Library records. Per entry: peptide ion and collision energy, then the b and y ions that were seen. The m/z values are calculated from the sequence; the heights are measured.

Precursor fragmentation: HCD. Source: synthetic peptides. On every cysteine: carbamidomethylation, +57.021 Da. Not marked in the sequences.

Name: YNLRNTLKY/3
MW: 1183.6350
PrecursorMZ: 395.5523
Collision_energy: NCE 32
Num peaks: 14
182.081 76 y1
274.153 4 b4^2
278.114 20 b2
310.176 100 y2
397.730 10 y6^2
423.260 13 y3
454.272 24 y7^2
502.288 11 b8^2
511.293 34 y8^2
638.351 3 y5
661.342 8 b5
762.389 8 b6
794.452 4 y6
875.473 3 b7

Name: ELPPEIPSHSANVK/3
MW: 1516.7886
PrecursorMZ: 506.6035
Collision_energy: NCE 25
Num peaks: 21
147.113 2 y1
243.134 9 b2
246.181 1 y2
328.180 1 y6^2
340.187 5 b3
360.224 1 y3
371.696 1 y7^2
420.222 13 y8^2
431.261 1 y4
437.239 3 b4
476.764 4 y9^2
518.293 5 y5
541.285 2 y10^2
589.812 43 y11^2
638.338 100 y12^2
655.352 1 y6
742.384 1 y7
839.437 11 y8
952.521 2 y9
1081.564 1 y10
1178.616 1 y11

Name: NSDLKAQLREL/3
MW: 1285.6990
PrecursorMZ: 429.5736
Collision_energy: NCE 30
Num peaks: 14
132.102 11 y1
202.082 10 b2
265.668 2 y4^2
317.109 3 b3
329.698 2 y5^2
417.246 28 y3
429.264 74 y7^2
485.806 68 y8^2
530.330 47 y4
543.319 29 y9^2
586.835 39 y10^2
658.388 34 y5
729.425 100 y6
857.520 15 y7

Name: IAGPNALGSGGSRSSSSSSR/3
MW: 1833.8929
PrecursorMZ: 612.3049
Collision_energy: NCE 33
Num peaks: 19
175.119 3 y1
185.128 12 b2
242.150 19 b3
436.215 8 y4
453.246 4 b5
499.237 2 y10^2
523.247 1 y5
524.283 3 b6
527.747 7 y11^2
571.263 11 y12^2
599.774 100 y13^2
656.316 86 y14^2
691.835 57 y15^2
697.311 2 y7
748.856 27 y16^2
797.382 17 y17^2
825.893 62 y18^2
853.412 2 y8
861.412 39 y19^2

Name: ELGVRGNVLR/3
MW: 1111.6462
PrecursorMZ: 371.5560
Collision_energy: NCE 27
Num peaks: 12
175.119 9 y1
194.139 1 y3^2
243.134 1 b2
278.166 2 b5^2
288.203 8 y2
357.722 15 y6^2
387.271 3 y3
407.256 5 y7^2
435.767 100 y8^2
492.309 6 y9^2
501.314 1 y4
558.336 4 y5

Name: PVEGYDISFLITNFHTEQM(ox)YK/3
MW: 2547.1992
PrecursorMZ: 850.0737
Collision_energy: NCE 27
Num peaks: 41
147.113 6 y1
197.128 100 b2
310.176 11 y2
326.171 56 b3
383.193 16 b4
457.212 6 y3
476.713 10 y7^2
546.256 13 b5
550.247 10 y8^2
585.270 6 y4
607.269 4 y9^2
657.793 12 y10^2
661.283 22 b6
714.313 18 y5
714.335 18 y11^2
770.877 8 y12^2
774.367 10 b7
815.360 20 y6
844.411 49 y13^2
861.399 7 b8
867.430 4 b15^2
887.927 33 y14^2
944.469 16 y15^2
952.419 21 y7
982.475 2 b17^2
1001.983 28 y16^2
1008.467 10 b9
1046.505 2 b18^2
1083.514 11 y17^2
1099.488 10 y8
1112.025 37 y18^2
1121.551 11 b10
1176.546 67 y19^2
1213.531 14 y9
1226.080 13 y20^2
1234.635 3 b11
1314.578 28 y10
1427.662 12 y11
1540.746 6 y12
1687.815 2 y13
1774.847 4 y14

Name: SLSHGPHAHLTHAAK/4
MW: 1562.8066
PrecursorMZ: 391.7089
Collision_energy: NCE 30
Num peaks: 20
147.113 100 y1
201.123 51 b2
213.627 17 y4^2
218.150 44 y2
289.187 40 y3
358.677 5 b7^2
380.197 7 b11^3
380.540 7 y11^3
389.222 29 y7^2
424.741 14 y8^2
426.227 56 y12^3
455.237 36 y13^3
462.725 8 b9^2
493.270 28 y9^2
527.294 40 y5
541.796 7 y10^2
570.307 35 y11^2
640.378 37 y6
777.437 21 y7
848.474 18 y8

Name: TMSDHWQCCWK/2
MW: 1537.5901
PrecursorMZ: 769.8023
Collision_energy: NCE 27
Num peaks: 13
147.113 20 y1
233.095 16 b2
333.192 17 y2
493.223 14 y3
552.729 48 y7^2
572.213 19 b5
610.242 14 y8^2
653.253 30 y4
653.758 100 y9^2
781.312 48 y5
886.351 12 b7
967.391 69 y6
1306.509 19 y9

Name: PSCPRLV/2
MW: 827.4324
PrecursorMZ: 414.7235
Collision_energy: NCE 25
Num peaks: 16
118.086 1 y1
185.092 19 b2
231.170 1 y2
242.666 1 y4^2
299.642 4 b5^2
322.681 6 y5^2
345.123 6 b3
356.184 4 b6^2
366.197 1 y6^2
387.271 1 y3
442.175 1 b4
484.324 49 y4
598.277 1 b5
644.355 52 y5
711.361 1 b6
731.387 100 y6

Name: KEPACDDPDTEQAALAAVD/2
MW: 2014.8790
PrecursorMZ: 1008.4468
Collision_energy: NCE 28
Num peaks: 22
233.113 9 y2
258.145 4 b2
304.150 2 y3
375.187 5 y4
488.271 4 y5
586.265 3 b5
629.748 5 b11^2
693.778 18 b12^2
701.292 8 b6
729.296 59 b13^2
764.815 100 b14^2
816.319 16 b7
821.357 57 b15^2
856.875 64 b16^2
892.394 35 b17^2
941.928 7 b18^2
1028.399 5 b9
1258.489 10 b11
1386.548 3 b12
1457.585 7 b13
1528.622 5 b14
1641.706 5 b15

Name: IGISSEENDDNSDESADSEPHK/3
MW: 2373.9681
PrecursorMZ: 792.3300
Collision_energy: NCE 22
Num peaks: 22
171.113 13 b2
284.197 15 b3
371.229 18 b4
381.224 25 y3
435.701 8 y8^2
587.304 8 b6
597.299 11 y5
601.252 9 y11^2
712.326 22 y6
773.300 7 y14^2
783.363 31 y7
830.322 28 y15^2
870.395 31 y8
894.843 31 y16^2
959.365 25 y17^2
1002.880 50 y18^2
1046.396 100 y19^2
1102.939 12 y20^2
1114.465 8 y10
1131.449 43 y21^2
1174.486 12 b11
1201.497 8 y11